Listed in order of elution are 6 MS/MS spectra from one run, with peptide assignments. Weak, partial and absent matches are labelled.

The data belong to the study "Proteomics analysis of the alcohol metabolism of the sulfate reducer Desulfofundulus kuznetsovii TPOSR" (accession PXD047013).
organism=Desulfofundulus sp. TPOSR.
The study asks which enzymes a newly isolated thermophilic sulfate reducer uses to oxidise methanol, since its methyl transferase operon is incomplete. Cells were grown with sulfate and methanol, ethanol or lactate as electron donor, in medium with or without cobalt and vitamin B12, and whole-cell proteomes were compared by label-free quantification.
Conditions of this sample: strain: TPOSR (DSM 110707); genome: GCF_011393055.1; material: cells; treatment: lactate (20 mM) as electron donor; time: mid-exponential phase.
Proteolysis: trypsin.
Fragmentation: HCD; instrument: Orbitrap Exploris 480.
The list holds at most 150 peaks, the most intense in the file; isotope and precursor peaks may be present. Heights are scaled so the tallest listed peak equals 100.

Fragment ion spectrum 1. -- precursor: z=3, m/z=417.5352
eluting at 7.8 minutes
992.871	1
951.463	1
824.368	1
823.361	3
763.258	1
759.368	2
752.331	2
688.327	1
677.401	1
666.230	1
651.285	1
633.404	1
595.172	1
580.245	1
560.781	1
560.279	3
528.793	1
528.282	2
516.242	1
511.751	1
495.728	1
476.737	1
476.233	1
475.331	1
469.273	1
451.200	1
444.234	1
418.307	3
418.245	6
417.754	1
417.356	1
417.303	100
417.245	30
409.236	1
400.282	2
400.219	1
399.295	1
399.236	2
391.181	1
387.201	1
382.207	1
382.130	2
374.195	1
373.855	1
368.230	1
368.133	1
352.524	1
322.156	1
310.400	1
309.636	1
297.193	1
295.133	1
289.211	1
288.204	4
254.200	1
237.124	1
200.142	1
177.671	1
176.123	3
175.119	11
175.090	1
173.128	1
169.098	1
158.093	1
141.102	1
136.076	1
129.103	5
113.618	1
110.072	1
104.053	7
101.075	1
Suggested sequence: none found

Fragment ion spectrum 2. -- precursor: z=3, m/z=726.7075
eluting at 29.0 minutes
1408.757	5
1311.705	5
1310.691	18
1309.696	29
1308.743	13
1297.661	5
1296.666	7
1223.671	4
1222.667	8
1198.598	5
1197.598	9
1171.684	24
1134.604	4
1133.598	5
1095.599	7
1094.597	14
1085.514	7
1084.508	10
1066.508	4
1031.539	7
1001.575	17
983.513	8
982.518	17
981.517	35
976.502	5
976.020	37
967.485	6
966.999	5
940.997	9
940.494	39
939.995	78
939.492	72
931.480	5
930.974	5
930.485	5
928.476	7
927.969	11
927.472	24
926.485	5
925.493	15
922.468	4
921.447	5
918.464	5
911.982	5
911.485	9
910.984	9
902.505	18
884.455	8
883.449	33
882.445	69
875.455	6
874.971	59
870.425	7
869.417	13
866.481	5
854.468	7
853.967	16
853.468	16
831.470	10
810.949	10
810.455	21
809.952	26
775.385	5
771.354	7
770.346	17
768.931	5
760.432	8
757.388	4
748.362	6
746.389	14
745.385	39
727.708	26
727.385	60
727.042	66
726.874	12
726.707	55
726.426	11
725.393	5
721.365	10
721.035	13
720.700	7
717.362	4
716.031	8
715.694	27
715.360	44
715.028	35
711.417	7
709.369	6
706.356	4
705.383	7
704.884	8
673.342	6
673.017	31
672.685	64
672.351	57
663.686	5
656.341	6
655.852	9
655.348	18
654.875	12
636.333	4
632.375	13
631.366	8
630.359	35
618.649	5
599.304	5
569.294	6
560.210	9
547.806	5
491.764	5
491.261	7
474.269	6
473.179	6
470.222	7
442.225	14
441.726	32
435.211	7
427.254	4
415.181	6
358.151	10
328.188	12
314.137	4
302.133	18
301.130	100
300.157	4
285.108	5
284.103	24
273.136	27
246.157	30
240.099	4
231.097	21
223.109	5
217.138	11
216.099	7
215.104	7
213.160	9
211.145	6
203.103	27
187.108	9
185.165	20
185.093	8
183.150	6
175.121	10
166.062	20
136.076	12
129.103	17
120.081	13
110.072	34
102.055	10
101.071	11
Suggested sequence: not identified

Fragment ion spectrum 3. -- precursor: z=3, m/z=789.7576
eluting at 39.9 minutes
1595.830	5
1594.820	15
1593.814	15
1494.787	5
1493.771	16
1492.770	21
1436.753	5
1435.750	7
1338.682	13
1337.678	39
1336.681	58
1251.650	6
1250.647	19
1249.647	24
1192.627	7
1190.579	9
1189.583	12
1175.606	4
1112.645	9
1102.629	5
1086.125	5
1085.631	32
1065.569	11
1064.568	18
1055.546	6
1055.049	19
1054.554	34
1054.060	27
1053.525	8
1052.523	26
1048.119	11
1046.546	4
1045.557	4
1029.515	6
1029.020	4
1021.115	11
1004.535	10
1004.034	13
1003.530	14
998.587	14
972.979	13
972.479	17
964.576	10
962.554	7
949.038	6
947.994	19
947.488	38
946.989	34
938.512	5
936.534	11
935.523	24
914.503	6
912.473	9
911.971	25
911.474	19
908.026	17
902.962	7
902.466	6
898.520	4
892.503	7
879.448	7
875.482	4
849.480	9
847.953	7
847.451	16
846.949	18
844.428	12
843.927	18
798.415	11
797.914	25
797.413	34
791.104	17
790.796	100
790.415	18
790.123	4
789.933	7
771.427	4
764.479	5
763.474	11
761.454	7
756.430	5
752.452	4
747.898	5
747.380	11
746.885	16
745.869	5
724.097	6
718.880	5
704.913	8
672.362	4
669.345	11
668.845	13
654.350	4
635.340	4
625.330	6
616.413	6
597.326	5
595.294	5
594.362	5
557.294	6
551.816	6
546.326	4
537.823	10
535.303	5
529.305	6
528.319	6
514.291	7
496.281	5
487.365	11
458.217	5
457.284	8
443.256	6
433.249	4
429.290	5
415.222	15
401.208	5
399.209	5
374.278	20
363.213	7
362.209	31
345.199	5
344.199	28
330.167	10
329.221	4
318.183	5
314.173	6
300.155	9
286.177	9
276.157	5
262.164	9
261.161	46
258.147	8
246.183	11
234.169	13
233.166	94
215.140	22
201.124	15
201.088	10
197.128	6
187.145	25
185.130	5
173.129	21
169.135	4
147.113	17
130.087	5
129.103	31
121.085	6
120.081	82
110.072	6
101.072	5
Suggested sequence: FLTLAEVTGVSGQEGDFE[+14.0157]VKVK
Est. probability: 0.55
Could also be: FLTLAEVTGVSGQEGDFEVK[+14.0157]VK, 0.20
The fragments leave the site open.
Peak assignments for the first candidate: 101.072 imm. Q, 120.081 imm. F, 121.085 imm. F M+1, 129.103 y1-H2O, 130.087 y1-NH3, 147.113 y1, 173.129 internal VT-CO, 185.130 internal LA, 187.145 internal LT-CO, 197.128 internal LT-H2O, 201.088 internal AE, 201.124 internal VT, 215.140 internal LT, 233.166 a2, 234.169 a2 M+1, 246.183 y2, 258.147 internal VTG, 261.161 b2, 262.164 b2 M+1, 286.177 internal TLA, 300.155 internal AEV, 314.173 internal LAE, 330.167 internal EVT, 344.199 b3-H2O, 345.199 b3-H2O M+1, 362.209 b3, 363.213 b3 M+1, 374.278 y3, 401.208 internal AEVT, 415.222 internal TLAE, 457.284 b4-H2O, 528.319 b5-H2O, 546.326 b5, 625.330 y11 2+, 668.845 y12 2+, 669.345 y12 2+ M+1, 746.885 y14 2+, 756.430 b7-H2O, 763.474 y6, 764.479 y6 M+1, 797.413 y15 2+, 797.914 y15 2+ M+1, 798.415 y15 2+ M+2, 846.949 y16 2+, 847.451 y16 2+ M+1, 847.953 y16 2+ M+2, 902.466 y17-H2O 2+, 902.962 y17-H2O 2+ M+1, 911.474 y17 2+, 911.971 y17 2+ M+1, 912.473 y17 2+ M+2, 914.503 b9-H2O, 935.523 y8, 936.534 y8 M+1, 946.989 y18 2+, 947.488 y18 2+ M+1, 947.994 y18 2+ M+2, 1003.530 y19 2+, 1004.034 y19 2+ M+1, 1004.535 y19 2+ M+2, 1054.060 y20 2+, 1054.554 y20 2+ M+1, 1055.049 y20 2+ M+2, 1055.546 y20 2+ M+3, 1064.568 y9, 1065.569 y9 M+1, 1175.606 y10-NH3, 1192.627 y10, 1249.647 y11, 1250.647 y11 M+1, 1251.650 y11 M+2, 1336.681 y12, 1337.678 y12 M+1, 1338.682 y12 M+2, 1435.750 y13, 1436.753 y13 M+1, 1492.770 y14, 1493.771 y14 M+1, 1494.787 y14 M+2, 1593.814 y15, 1594.820 y15 M+1, 1595.830 y15 M+2

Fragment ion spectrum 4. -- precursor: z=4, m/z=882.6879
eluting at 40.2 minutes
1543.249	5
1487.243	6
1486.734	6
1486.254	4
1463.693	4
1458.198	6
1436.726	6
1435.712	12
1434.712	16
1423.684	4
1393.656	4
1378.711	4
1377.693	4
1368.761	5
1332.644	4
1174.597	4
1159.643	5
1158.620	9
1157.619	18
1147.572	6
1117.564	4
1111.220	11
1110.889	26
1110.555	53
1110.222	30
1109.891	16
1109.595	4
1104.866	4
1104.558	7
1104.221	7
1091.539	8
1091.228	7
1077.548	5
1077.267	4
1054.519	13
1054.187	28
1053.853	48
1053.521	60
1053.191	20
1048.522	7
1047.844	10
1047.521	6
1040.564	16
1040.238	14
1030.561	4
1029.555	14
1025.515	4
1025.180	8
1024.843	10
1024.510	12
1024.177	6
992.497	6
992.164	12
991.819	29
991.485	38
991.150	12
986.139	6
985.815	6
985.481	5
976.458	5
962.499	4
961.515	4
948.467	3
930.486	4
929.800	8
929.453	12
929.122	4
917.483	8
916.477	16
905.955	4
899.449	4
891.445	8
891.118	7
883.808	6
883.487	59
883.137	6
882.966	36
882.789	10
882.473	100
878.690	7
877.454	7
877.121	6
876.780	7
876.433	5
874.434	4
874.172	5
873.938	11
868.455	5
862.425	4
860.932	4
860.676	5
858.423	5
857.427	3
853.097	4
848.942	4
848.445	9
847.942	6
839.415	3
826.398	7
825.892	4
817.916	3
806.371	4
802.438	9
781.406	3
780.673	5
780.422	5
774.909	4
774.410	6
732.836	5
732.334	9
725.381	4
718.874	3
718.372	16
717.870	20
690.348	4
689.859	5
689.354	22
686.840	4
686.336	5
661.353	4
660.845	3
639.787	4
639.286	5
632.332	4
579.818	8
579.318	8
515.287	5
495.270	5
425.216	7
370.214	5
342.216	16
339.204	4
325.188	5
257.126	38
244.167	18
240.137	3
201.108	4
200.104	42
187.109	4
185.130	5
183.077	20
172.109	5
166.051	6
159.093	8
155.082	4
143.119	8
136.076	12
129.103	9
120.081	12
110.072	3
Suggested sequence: AQGISVWDS[+27.9949]QGREYLDFLGGYGALNLGHNHPK
Est. probability: 0.70
Could also be: AQGIS[+27.9949]VWDSQGREYLDFLGGYGALNLGHNHPK, 0.05
The fragments leave the site open.
Peak assignments for the first candidate: 110.072 imm. H, 120.081 imm. F, 129.103 y1-H2O, 136.076 imm. Y, 159.093 imm. W, 172.109 a2, 183.077 b2-NH3, 185.130 internal AL, 187.109 internal SV, 200.104 b2, 201.108 b2 M+1, 244.167 y2, 257.126 b3, 342.216 a4, 370.214 b4, 495.270 y4, 515.287 y9 2+, 579.318 y11 2+, 579.818 y11 2+ M+1, 632.332 y5, 660.845 y12 2+, 661.353 y12 2+ M+1, 689.354 y6, 717.870 y14 2+, 718.372 y14 2+ M+1, 718.874 y14 2+ M+2, 725.381 b7-NH3, 774.410 y15 2+, 774.909 y15 2+ M+1, 802.438 y7, 839.415 b8-H2O, 847.942 y16 2+, 848.445 y16 2+ M+1, 848.942 y16 2+ M+2, 857.427 b8, 891.118 y24 3+, 891.445 y24 3+ M+1, 899.449 y8-NH3, 916.477 y8, 917.483 y8 M+1, 929.453 y25 3+, 991.485 y26 3+, 991.819 y26 3+ M+1, 1029.555 y9, 1030.561 y9 M+1, 1047.521 b18 2+, 1053.521 y28 3+, 1053.853 y28 3+ M+1, 1054.187 y28 3+ M+2, 1054.519 y28 3+ M+3, 1091.228 y29 3+, 1157.619 y11, 1158.620 y11 M+1, 1377.693 y13, 1393.656 y25 2+, 1434.712 y14, 1435.712 y14 M+1, 1436.726 y14 M+2, 1486.734 y26 2+, 1487.243 y26 2+ M+1

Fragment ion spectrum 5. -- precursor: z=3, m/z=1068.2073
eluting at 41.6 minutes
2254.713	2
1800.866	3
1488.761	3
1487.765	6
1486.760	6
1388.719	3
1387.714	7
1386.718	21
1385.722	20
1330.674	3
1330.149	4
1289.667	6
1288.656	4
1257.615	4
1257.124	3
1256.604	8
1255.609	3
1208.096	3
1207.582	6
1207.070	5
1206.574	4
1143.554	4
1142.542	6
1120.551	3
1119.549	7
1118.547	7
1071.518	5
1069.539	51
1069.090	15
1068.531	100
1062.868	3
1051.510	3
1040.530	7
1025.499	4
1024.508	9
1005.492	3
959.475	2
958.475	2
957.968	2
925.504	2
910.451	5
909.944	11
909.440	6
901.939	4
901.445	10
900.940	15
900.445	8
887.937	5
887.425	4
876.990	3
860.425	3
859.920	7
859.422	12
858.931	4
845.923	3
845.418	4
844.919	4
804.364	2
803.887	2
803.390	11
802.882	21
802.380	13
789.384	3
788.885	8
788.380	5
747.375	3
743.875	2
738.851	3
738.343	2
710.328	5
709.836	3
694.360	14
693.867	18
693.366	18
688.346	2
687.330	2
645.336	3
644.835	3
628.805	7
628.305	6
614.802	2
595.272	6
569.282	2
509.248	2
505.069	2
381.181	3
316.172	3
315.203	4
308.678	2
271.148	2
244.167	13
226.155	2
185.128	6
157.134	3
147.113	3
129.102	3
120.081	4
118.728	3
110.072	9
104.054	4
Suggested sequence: none found

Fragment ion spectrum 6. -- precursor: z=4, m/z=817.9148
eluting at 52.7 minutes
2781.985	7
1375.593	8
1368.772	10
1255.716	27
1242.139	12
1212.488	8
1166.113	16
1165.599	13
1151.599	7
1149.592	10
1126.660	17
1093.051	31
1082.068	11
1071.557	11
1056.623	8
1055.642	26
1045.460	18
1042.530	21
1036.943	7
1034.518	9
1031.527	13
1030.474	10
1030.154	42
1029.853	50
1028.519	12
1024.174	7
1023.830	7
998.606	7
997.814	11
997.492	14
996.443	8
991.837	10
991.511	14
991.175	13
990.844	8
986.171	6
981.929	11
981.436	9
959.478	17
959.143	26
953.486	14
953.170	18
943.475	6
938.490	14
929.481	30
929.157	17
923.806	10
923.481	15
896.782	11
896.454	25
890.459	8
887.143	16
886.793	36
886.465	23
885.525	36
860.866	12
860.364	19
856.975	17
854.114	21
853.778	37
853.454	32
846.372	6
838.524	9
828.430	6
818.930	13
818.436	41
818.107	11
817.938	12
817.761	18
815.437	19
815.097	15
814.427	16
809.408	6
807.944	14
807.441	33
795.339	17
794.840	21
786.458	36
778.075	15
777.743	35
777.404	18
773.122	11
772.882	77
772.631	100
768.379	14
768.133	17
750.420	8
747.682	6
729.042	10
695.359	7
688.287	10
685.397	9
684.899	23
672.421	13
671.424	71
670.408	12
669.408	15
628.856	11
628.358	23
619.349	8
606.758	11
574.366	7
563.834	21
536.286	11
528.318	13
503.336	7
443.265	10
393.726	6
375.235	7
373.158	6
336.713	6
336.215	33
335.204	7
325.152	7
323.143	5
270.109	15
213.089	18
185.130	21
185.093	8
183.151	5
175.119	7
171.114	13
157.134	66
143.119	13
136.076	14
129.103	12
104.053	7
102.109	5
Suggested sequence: ALPDGM[+15.9949]GFNALTGEYVNMIEAGIVDPAKVTR as its M+3 isotope
Est. probability: 0.50
Could also be: ALPDGM[+15.9949]GFN[+0.9840]ALTGEYVNMIEAGIVDPAKVTR as its M+2 isotope, 0.45
A deamidated peptide is hard to tell from a heavier isotope of the unmodified one.
Peak assignments for the first candidate: 104.053 imm. M, 136.076 imm. Y, 157.134 a2, 175.119 y1, 185.130 b2, 270.109 internal PDG, 336.215 y6 2+, 336.713 y6 2+ M+1, 375.235 y3, 393.726 y7 2+, 443.265 y8 2+, 503.336 y4, 528.318 y10 2+, 563.834 y11 2+, 574.366 y5, 619.349 y12-H2O 2+, 628.358 y12 2+, 628.856 y12 2+ M+1, 671.424 y6, 684.899 y13 2+, 685.397 y13 2+ M+1, 750.420 y14 2+, 786.458 y7, 807.441 y15 2+, 807.944 y15 2+ M+1, 856.975 y16 2+, 885.525 y8, 938.490 y17 2+, 998.606 y9, 1031.527 y19 2+, 1055.642 y10, 1082.068 y20 2+, 1126.660 y11, 1165.599 y22-NH3 2+, 1255.716 y12, 1368.772 y13